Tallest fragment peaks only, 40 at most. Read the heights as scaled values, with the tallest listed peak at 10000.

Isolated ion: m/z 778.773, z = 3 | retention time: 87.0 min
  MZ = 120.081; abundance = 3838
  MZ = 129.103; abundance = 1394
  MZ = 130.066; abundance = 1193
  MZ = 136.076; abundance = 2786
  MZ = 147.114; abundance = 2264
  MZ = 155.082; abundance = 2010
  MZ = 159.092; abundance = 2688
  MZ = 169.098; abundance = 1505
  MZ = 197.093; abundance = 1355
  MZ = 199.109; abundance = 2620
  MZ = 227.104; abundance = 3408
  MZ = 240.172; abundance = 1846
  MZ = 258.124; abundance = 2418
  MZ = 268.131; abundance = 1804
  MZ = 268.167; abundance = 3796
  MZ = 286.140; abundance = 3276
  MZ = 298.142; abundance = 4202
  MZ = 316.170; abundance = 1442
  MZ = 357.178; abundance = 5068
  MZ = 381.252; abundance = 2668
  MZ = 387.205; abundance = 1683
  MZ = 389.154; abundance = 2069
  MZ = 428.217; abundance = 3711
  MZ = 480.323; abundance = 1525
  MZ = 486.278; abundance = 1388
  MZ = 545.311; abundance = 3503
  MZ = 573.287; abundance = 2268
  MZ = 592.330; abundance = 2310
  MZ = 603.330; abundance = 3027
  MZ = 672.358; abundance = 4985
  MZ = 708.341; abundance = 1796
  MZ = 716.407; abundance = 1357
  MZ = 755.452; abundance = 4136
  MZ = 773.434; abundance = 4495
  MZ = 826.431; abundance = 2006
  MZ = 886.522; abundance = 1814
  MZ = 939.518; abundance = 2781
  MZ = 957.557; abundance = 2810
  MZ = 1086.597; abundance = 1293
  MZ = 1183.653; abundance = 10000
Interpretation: WAMLAVPGIIVPEALGLGNWVK [tentative, 50%] / WAMLAVPGILVPEALGLGNWVK [tentative, 50%]
Assigned peaks for the first candidate:
129.10,y_1-H2O+
147.11,y_1+
155.08,internal PG
159.09,immonium W
199.11,internal PE-CO
227.10,internal PE
258.12,b_2+
268.17,internal AVP
298.14,internal PEA
316.17,internal AML
381.25,internal LAVP
387.21,internal AMLA
480.32,internal PGIIV
573.29,b_5+
592.33,y_11++
603.33,y_5+
672.36,b_6+
716.41,y_6+
773.43,y_7+
826.43,b_8+
886.52,y_8+
939.52,b_9+
957.56,y_9+
1086.60,y_10+
1183.65,y_11+

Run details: The peptides result from digestion with trypsin. Acquired with HCD fragmentation.